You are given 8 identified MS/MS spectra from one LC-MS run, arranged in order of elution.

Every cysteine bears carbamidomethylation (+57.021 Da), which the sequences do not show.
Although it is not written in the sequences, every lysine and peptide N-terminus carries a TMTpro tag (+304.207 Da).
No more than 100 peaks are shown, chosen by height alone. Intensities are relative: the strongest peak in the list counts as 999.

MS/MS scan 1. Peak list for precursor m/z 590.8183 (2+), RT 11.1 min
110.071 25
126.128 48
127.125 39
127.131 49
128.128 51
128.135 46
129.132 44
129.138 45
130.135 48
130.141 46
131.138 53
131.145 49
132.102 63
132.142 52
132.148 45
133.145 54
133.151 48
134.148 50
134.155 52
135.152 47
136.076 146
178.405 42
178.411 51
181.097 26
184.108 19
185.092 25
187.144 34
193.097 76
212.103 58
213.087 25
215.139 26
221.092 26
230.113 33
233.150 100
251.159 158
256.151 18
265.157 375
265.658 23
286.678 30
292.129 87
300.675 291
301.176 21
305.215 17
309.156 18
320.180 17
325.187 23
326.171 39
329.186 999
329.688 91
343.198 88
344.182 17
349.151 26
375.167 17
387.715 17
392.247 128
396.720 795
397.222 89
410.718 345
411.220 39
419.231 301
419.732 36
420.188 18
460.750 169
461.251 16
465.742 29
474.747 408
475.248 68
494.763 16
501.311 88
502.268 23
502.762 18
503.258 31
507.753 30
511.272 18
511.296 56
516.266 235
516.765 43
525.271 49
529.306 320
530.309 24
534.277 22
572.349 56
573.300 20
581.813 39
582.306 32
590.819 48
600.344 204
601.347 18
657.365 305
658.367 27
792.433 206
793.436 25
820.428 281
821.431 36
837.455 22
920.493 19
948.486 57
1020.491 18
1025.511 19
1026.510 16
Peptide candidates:
#1 SHAGYQTI, probability 99%
Mods: only the fixed ones
Elemental formula: C46[13C]7H82N12[15N]2O16
Precursor error: +1.0 ppm
Order taken from the database: none
Ion assignments: 110.071 is imm. H, 126.128 is tag reporter, 127.125 is tag reporter, 127.131 is tag reporter, 128.128 is tag reporter, 128.135 is tag reporter, 129.132 is tag reporter, 129.138 is tag reporter, 130.135 is tag reporter, 130.141 is tag reporter, 131.138 is tag reporter, 131.145 is tag reporter, 132.142 is tag reporter, 132.148 is tag reporter, 133.145 is tag reporter, 133.151 is tag reporter, 134.148 is tag reporter, 134.155 is tag reporter, 135.152 is tag reporter, 136.076 is imm. Y, 193.097 is internal-GY-CO, 212.103 is internal-QT-H2O, 215.139 is y2-H2O, 221.092 is internal-GY, 230.113 is internal-QT, 233.150 is y2, 292.129 is internal-YQ, 305.215 is whole tag, 320.180 is b4-H2O 2+, 329.186 is b4 2+, 329.688 is b4 2+ isotope, 343.198 is y3-H2O, 344.182 is y3-NH3, 349.151 is internal-GYQ, 392.247 is b1, 410.718 is b5 2+, 411.220 is b5 2+ isotope, 420.188 is internal-AGYQ, 465.742 is b6-H2O 2+, 474.747 is b6 2+, 475.248 is b6 2+ isotope, 501.311 is a2, 511.296 is b2-H2O, 516.266 is b7-H2O 2+, 516.765 is b7-H2O 2+ isotope, 525.271 is b7 2+, 529.306 is b2, 530.309 is b2 isotope, 572.349 is a3, 581.813 is precursor-H2O 2+, 582.306 is precursor-NH3 2+, 590.819 is precursor 2+, 600.344 is b3, 601.347 is b3 isotope, 657.365 is b4, 658.367 is b4 isotope, 792.433 is a5, 793.436 is a5 isotope, 820.428 is b5, 821.431 is b5 isotope, 920.493 is a6, 948.486 is b6

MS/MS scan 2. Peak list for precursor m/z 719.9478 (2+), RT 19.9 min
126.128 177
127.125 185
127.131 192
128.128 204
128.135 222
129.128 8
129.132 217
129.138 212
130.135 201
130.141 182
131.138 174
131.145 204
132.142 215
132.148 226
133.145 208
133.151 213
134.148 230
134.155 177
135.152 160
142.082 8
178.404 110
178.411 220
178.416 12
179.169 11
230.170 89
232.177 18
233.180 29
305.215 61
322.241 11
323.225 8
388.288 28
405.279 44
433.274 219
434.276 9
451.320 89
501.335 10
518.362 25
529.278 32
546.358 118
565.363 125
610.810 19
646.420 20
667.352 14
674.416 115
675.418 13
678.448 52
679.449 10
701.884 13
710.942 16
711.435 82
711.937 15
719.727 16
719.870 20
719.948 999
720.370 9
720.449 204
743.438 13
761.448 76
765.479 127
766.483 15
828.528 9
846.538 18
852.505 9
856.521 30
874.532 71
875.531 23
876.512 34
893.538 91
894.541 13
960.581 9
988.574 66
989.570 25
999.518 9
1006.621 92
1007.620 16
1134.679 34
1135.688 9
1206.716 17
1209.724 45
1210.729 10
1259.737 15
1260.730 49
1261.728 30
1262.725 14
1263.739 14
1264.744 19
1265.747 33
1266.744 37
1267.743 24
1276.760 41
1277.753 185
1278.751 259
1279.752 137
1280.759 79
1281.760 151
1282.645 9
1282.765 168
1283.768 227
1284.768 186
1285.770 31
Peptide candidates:
#1 QIQSLNK, probability 99%
Mods: only the fixed ones
Elemental formula: C51[13C]14H113N13[15N]4O18
Precursor error: +0.7 ppm
Order taken from the database: none
Ion assignments: 126.128 is tag reporter, 127.125 is tag reporter, 127.131 is tag reporter, 128.128 is tag reporter, 128.135 is tag reporter, 129.128 is tag reporter, 129.132 is tag reporter, 129.138 is tag reporter, 130.135 is tag reporter, 130.141 is tag reporter, 131.138 is tag reporter, 131.145 is tag reporter, 132.142 is tag reporter, 132.148 is tag reporter, 133.145 is tag reporter, 133.151 is tag reporter, 134.148 is tag reporter, 134.155 is tag reporter, 135.152 is tag reporter, 305.215 is whole tag, 405.279 is a1, 433.274 is b1, 434.276 is b1 isotope, 451.320 is y1, 518.362 is a2, 546.358 is b2, 565.363 is y2, 646.420 is a3, 674.416 is b3, 675.418 is b3 isotope, 678.448 is y3, 679.449 is y3 isotope, 710.942 is precursor-H2O 2+, 711.435 is precursor-NH3 2+, 711.937 is precursor-NH3 2+ isotope, 719.948 is precursor 2+, 720.449 is precursor 2+ isotope, 743.438 is b4-H2O, 761.448 is b4, 765.479 is y4, 766.483 is y4 isotope, 846.538 is a5, 856.521 is b5-H2O, 874.532 is b5, 875.531 is b5 isotope, 876.512 is y5-NH3, 893.538 is y5, 894.541 is y5 isotope, 960.581 is a6, 988.574 is b6, 989.570 is b6 isotope, 1006.621 is y6, 1007.620 is y6 isotope

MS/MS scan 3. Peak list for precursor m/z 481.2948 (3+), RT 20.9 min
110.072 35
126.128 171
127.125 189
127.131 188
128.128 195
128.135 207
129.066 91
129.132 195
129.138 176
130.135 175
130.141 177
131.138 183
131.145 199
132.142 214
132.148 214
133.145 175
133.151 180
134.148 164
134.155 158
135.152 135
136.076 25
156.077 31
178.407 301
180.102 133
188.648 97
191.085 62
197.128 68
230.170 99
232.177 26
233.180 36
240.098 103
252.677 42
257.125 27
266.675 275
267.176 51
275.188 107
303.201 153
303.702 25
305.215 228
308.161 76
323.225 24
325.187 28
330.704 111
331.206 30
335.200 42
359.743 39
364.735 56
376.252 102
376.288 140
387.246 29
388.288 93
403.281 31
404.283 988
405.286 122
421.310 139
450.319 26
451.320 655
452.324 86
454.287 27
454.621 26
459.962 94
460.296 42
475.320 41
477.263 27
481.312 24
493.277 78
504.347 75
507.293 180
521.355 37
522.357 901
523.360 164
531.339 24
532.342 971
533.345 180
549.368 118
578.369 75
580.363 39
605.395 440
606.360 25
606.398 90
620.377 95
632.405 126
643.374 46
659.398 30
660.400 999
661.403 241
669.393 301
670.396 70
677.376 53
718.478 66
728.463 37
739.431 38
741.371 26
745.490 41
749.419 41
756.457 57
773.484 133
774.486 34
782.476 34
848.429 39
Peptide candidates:
#1 VQQLM(ox)AK, probability 99%
Mods: oxidation on M5
Elemental formula: C51[13C]14H114N12[15N]4O17S
Precursor error: +0.4 ppm
Order taken from the database: none
Ion assignments: 126.128 is tag reporter, 127.125 is tag reporter, 127.131 is tag reporter, 128.128 is tag reporter, 128.135 is tag reporter, 129.132 is tag reporter, 129.138 is tag reporter, 130.135 is tag reporter, 130.141 is tag reporter, 131.138 is tag reporter, 131.145 is tag reporter, 132.142 is tag reporter, 132.148 is tag reporter, 133.145 is tag reporter, 133.151 is tag reporter, 134.148 is tag reporter, 134.155 is tag reporter, 135.152 is tag reporter, 257.125 is internal-QQ, 303.201 is y3-CH4SO 2+, 303.702 is y3-CH4SO 2+ isotope, 305.215 is whole tag, 335.200 is y3 2+, 376.288 is a1, 404.283 is b1, 405.286 is b1 isotope, 451.320 is y1, 452.324 is y1 isotope, 459.962 is precursor-CH4SO 3+, 460.296 is precursor-CH4SO 3+ isotope, 504.347 is a2, 522.357 is y2, 523.360 is y2 isotope, 532.342 is b2, 533.345 is b2 isotope, 605.395 is y3-CH4SO, 606.398 is y3-CH4SO isotope, 632.405 is a3, 643.374 is b3-NH3, 660.400 is b3, 661.403 is b3 isotope, 669.393 is y3, 670.396 is y3 isotope, 718.478 is y4-CH4SO, 745.490 is a4, 756.457 is b4-NH3, 773.484 is b4, 774.486 is b4 isotope, 782.476 is y4

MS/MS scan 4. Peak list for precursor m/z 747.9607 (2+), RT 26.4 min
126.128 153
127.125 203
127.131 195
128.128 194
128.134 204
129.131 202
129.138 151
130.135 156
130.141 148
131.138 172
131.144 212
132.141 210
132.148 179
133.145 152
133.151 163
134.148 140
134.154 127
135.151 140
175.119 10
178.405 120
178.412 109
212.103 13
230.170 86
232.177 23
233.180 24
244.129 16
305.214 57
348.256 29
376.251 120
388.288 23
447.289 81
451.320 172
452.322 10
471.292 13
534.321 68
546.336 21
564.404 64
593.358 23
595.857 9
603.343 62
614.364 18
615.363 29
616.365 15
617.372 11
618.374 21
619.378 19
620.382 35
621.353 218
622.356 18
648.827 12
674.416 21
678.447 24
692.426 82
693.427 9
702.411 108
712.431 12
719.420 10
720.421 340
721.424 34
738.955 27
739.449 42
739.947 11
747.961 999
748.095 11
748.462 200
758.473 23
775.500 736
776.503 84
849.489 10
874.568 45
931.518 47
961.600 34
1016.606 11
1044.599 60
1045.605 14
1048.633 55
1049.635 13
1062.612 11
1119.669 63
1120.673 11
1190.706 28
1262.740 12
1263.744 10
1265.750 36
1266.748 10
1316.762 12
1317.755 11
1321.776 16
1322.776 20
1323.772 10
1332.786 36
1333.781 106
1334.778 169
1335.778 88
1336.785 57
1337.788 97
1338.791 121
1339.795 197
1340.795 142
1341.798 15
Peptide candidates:
#1 AASSVPNLK, probability 99%
Mods: only the fixed ones
Elemental formula: C54[13C]14H117N13[15N]4O19
Precursor error: +0.4 ppm
Order taken from the database: none
Ion assignments: 126.128 is tag reporter, 127.125 is tag reporter, 127.131 is tag reporter, 128.128 is tag reporter, 128.134 is tag reporter, 129.131 is tag reporter, 129.138 is tag reporter, 130.135 is tag reporter, 130.141 is tag reporter, 131.138 is tag reporter, 131.144 is tag reporter, 132.141 is tag reporter, 132.148 is tag reporter, 133.145 is tag reporter, 133.151 is tag reporter, 134.148 is tag reporter, 134.154 is tag reporter, 135.151 is tag reporter, 212.103 is internal-PN, 305.214 is whole tag, 348.256 is a1, 376.251 is b1, 447.289 is b2, 451.320 is y1, 452.322 is y1 isotope, 534.321 is b3, 564.404 is y2, 593.358 is a4, 603.343 is b4-H2O, 621.353 is b4, 622.356 is b4 isotope, 678.447 is y3, 692.426 is a5, 693.427 is a5 isotope, 702.411 is b5-H2O, 720.421 is b5, 721.424 is b5 isotope, 738.955 is precursor-H2O 2+, 739.449 is precursor-NH3 2+, 739.947 is precursor-NH3 2+ isotope, 747.961 is precursor 2+, 748.462 is precursor 2+ isotope, 758.473 is y4-NH3, 775.500 is y4, 776.503 is y4 isotope, 874.568 is y5, 931.518 is b7, 961.600 is y6, 1016.606 is a8, 1044.599 is b8, 1045.605 is b8 isotope, 1048.633 is y7, 1049.635 is y7 isotope, 1119.669 is y8, 1120.673 is y8 isotope

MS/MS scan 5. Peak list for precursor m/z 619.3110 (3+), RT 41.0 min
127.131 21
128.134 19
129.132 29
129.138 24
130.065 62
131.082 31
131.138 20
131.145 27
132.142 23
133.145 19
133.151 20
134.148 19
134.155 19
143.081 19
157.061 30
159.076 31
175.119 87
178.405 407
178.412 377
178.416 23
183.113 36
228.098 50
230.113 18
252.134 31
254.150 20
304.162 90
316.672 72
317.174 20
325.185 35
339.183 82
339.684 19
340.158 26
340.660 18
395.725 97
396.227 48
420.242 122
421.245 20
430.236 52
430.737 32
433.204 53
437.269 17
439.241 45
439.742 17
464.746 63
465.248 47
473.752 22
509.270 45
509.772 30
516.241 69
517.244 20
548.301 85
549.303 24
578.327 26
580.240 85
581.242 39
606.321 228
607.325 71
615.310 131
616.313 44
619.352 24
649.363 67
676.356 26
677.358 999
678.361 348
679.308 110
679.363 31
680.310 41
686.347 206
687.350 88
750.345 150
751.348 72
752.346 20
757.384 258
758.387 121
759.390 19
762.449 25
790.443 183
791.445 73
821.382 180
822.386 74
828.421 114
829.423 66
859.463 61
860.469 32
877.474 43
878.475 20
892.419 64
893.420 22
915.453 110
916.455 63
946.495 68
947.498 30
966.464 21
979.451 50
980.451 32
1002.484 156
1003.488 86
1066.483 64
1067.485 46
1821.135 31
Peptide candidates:
#1 DWALSSAAAVM(ox)EER, probability 99%
Mods: oxidation on M11
Elemental formula: C73[13C]7H127N19[15N]2O27S
Precursor error: +0.3 ppm
Order taken from the database: none
Ion assignments: 127.131 is tag reporter, 128.134 is tag reporter, 129.132 is tag reporter, 129.138 is tag reporter, 131.082 is internal-SA-CO, 131.138 is tag reporter, 131.145 is tag reporter, 132.142 is tag reporter, 133.145 is tag reporter, 133.151 is tag reporter, 134.148 is tag reporter, 134.155 is tag reporter, 143.081 is internal-AA, 159.076 is internal-SA, 175.119 is y1, 230.113 is internal-SAA, 304.162 is y2, 340.158 is y5 2+, 340.660 is y5 2+ isotope, 420.242 is b1, 421.245 is b1 isotope, 433.204 is y3, 516.241 is y4-CH4SO, 517.244 is y4-CH4SO isotope, 578.327 is a2, 580.240 is y4, 581.242 is y4 isotope, 606.321 is b2, 607.325 is b2 isotope, 615.310 is y5-CH4SO, 616.313 is y5-CH4SO isotope, 649.363 is a3, 677.358 is b3, 678.361 is b3 isotope, 679.308 is y5, 679.363 is b3 2nd isotope, 680.310 is y5 isotope, 686.347 is y6-CH4SO, 687.350 is y6-CH4SO isotope, 750.345 is y6, 751.348 is y6 isotope, 752.346 is y6 2nd isotope, 757.384 is y7-CH4SO, 758.387 is y7-CH4SO isotope, 759.390 is y7-CH4SO 2nd isotope, 762.449 is a4, 790.443 is b4, 791.445 is b4 isotope, 821.382 is y7, 822.386 is y7 isotope, 828.421 is y8-CH4SO, 829.423 is y8-CH4SO isotope, 859.463 is b5-H2O, 860.469 is b5-H2O isotope, 877.474 is b5, 878.475 is b5 isotope, 892.419 is y8, 893.420 is y8 isotope, 915.453 is y9-CH4SO, 916.455 is y9-CH4SO isotope, 946.495 is b6-H2O, 947.498 is b6-H2O isotope, 979.451 is y9, 980.451 is y9 isotope, 1002.484 is y10-CH4SO, 1003.488 is y10-CH4SO isotope, 1066.483 is y10, 1067.485 is y10 isotope

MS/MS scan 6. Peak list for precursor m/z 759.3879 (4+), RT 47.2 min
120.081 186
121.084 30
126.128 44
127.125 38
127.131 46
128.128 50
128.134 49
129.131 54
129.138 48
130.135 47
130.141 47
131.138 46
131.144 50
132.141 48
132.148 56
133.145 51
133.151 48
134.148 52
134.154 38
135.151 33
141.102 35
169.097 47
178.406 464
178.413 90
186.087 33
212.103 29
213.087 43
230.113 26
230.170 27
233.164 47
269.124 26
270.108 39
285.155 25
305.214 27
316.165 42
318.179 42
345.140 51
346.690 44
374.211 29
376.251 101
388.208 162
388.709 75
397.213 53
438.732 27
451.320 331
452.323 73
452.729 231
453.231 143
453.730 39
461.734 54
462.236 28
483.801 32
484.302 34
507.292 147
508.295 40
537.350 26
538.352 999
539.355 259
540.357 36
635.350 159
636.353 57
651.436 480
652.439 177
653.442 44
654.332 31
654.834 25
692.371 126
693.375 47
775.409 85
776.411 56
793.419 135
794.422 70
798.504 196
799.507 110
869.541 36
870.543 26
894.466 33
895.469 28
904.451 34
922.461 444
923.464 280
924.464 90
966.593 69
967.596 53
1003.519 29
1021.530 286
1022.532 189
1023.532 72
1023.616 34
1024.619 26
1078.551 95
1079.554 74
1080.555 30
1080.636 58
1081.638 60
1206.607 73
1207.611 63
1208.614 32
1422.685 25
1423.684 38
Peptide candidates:
#1 AMQGTEVGQTDQTDSTGGPAFLSK, probability 99%
Mods: only the fixed ones
Elemental formula: C116[13C]14H210N30[15N]4O46S
Precursor error: +0.5 ppm
Order taken from the database: T10-D11, Q12-T16
Ion assignments: 120.081 is imm. F, 121.084 is imm. F isotope, 126.128 is tag reporter, 127.125 is tag reporter, 127.131 is tag reporter, 128.128 is tag reporter, 128.134 is tag reporter, 129.131 is tag reporter, 129.138 is tag reporter, 130.135 is tag reporter, 130.141 is tag reporter, 131.138 is tag reporter, 131.144 is tag reporter, 132.141 is tag reporter, 132.148 is tag reporter, 133.145 is tag reporter, 133.151 is tag reporter, 134.148 is tag reporter, 134.154 is tag reporter, 135.151 is tag reporter, 141.102 is internal-PA-CO, 169.097 is internal-PA, 186.087 is internal-QG, 212.103 is internal-GGP, 230.113 is internal-QT, 285.155 is internal-VGQ, 305.214 is whole tag, 316.165 is internal-PAF, 345.140 is internal-QTD, 376.251 is b1, 451.320 is y1, 452.323 is y1 isotope, 483.801 is y6 2+, 484.302 is y6 2+ isotope, 507.292 is b2, 508.295 is b2 isotope, 538.352 is y2, 539.355 is y2 isotope, 540.357 is y2 2nd isotope, 635.350 is b3, 636.353 is b3 isotope, 651.436 is y3, 652.439 is y3 isotope, 653.442 is y3 2nd isotope, 692.371 is b4, 693.375 is b4 isotope, 775.409 is b5-H2O, 776.411 is b5-H2O isotope, 793.419 is b5, 794.422 is b5 isotope, 798.504 is y4, 799.507 is y4 isotope, 869.541 is y5, 870.543 is y5 isotope, 894.466 is a6, 895.469 is a6 isotope, 904.451 is b6-H2O, 922.461 is b6, 923.464 is b6 isotope, 924.464 is b6 2nd isotope, 966.593 is y6, 967.596 is y6 isotope, 1003.519 is b7-H2O, 1021.530 is b7, 1022.532 is b7 isotope, 1023.532 is b7 2nd isotope, 1023.616 is y7, 1024.619 is y7 isotope, 1078.551 is b8, 1079.554 is b8 isotope, 1080.555 is b8 2nd isotope, 1080.636 is y8, 1081.638 is y8 isotope, 1206.607 is b9, 1207.611 is b9 isotope, 1208.614 is b9 2nd isotope, 1422.685 is b11, 1423.684 is b11 isotope

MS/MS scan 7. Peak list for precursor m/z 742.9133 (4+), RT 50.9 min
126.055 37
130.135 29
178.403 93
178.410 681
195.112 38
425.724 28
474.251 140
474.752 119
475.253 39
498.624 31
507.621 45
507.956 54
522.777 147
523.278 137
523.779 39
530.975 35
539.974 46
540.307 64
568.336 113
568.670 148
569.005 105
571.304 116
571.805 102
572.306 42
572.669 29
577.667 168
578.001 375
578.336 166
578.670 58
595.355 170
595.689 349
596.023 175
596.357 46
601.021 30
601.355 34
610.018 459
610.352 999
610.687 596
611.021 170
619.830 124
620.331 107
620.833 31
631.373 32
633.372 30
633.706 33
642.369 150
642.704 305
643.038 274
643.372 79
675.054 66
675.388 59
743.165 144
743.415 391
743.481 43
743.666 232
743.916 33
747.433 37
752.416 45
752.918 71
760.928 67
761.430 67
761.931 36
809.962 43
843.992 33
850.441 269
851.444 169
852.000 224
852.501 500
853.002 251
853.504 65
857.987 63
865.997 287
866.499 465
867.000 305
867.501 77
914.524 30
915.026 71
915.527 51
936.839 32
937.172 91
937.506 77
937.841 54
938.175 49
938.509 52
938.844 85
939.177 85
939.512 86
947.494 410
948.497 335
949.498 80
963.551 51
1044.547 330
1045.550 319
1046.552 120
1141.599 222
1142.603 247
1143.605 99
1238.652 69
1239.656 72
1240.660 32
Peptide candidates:
#1 SRPPEERPPGLPLPPPPPSSSAVFR, probability 99%
Mods: only the fixed ones
Elemental formula: C129[13C]7H215N35[15N]2O37
Precursor error: -0.5 ppm
Order taken from the database: S1-L11, P18-R25
Ion assignments: 130.135 is tag reporter, 425.724 is y8 2+, 474.251 is y9 2+, 474.752 is y9 2+ isotope, 475.253 is y9 2+ 2nd isotope, 507.621 is b11 3+, 507.956 is b11 3+ isotope, 522.777 is y10 2+, 523.278 is y10 2+ isotope, 523.779 is y10 2+ 2nd isotope, 539.974 is b12 3+, 540.307 is b12 3+ isotope, 571.304 is y11 2+, 571.805 is y11 2+ isotope, 572.306 is y11 2+ 2nd isotope, 577.667 is b13 3+, 610.018 is b14 3+, 610.352 is b14 3+ isotope, 610.687 is b14 3+ 2nd isotope, 611.021 is b14 3+ 3rd isotope, 619.830 is y12 2+, 620.331 is y12 2+ isotope, 620.833 is y12 2+ 2nd isotope, 642.369 is b15 3+, 642.704 is b15 3+ isotope, 643.038 is b15 3+ 2nd isotope, 643.372 is b15 3+ 3rd isotope, 752.416 is b11-NH3 2+, 752.918 is b11-NH3 2+ isotope, 760.928 is b11 2+, 761.430 is b11 2+ isotope, 761.931 is b11 2+ 2nd isotope, 850.441 is y8, 851.444 is y8 isotope, 865.997 is b13 2+, 866.499 is b13 2+ isotope, 867.000 is b13 2+ 2nd isotope, 867.501 is b13 2+ 3rd isotope, 914.524 is b14 2+, 947.494 is y9, 948.497 is y9 isotope, 949.498 is y9 2nd isotope, 1044.547 is y10, 1045.550 is y10 isotope, 1046.552 is y10 2nd isotope, 1141.599 is y11, 1142.603 is y11 isotope, 1143.605 is y11 2nd isotope, 1238.652 is y12, 1239.656 is y12 isotope, 1240.660 is y12 2nd isotope

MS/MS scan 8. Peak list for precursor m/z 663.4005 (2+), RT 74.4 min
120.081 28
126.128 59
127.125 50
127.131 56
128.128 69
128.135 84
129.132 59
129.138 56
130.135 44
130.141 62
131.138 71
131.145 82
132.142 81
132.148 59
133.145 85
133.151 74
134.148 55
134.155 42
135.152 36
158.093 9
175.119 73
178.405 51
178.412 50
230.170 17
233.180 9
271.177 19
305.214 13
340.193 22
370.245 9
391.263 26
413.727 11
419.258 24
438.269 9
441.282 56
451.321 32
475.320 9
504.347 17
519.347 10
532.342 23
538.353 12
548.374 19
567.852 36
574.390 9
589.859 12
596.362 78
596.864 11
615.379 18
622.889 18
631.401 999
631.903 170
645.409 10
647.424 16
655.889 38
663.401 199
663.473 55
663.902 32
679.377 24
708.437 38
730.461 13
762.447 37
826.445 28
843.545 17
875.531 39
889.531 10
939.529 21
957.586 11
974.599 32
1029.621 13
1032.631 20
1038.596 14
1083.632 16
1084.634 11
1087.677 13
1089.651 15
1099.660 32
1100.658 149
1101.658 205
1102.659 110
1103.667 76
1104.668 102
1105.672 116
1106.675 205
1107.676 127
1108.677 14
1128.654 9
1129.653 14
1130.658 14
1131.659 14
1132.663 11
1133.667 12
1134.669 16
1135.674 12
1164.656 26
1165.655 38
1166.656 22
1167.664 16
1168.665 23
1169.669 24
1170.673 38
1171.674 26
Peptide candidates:
#1 NLM(ox)FLVLR, probability 90%
Mods: oxidation on M3
Elemental formula: C55[13C]7H105N13[15N]2O14S
Precursor error: +0.2 ppm
Order taken from the database: none
Ion assignments: 120.081 is imm. F, 126.128 is tag reporter, 127.125 is tag reporter, 127.131 is tag reporter, 128.128 is tag reporter, 128.135 is tag reporter, 129.132 is tag reporter, 129.138 is tag reporter, 130.135 is tag reporter, 130.141 is tag reporter, 131.138 is tag reporter, 131.145 is tag reporter, 132.142 is tag reporter, 132.148 is tag reporter, 133.145 is tag reporter, 133.151 is tag reporter, 134.148 is tag reporter, 134.155 is tag reporter, 135.152 is tag reporter, 158.093 is y1-NH3, 175.119 is y1, 271.177 is y2-NH3, 305.214 is whole tag, 370.245 is y3-NH3, 391.263 is a1, 419.258 is b1, 504.347 is a2, 532.342 is b2, 615.379 is b3-CH4SO, 631.401 is precursor-CH4SO 2+, 631.903 is precursor-CH4SO 2+ isotope, 647.424 is y5, 663.401 is precursor 2+, 663.902 is precursor 2+ isotope, 679.377 is b3, 730.461 is y6-CH4SO, 762.447 is b4-CH4SO, 826.445 is b4, 843.545 is y7-CH4SO, 875.531 is b5-CH4SO, 939.529 is b5, 974.599 is b6-CH4SO, 1038.596 is b6, 1087.677 is b7-CH4SO, 1133.667 is b7-H2O, 1134.669 is b7-H2O isotope, 1135.674 is b7-H2O 2nd isotope

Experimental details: Sample source (organism): Homo sapiens. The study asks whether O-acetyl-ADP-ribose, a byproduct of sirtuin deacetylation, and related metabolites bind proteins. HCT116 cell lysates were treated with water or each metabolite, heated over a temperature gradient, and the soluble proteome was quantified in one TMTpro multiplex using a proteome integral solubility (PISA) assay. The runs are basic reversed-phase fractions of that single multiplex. The sample: strain: HCT116; material: cell lysate; extract: soluble fraction after 48-58 °C heat gradient; multiplexed treatments: water control, O-acetyl-ADP-ribose, ADP-ribose, nicotinamide, NAD, AMP (1 mM each). Digestion of the proteins employed trypsin. The peptide ions were fragmented by HCD; the mass spectrometer was Orbitrap Fusion Lumos.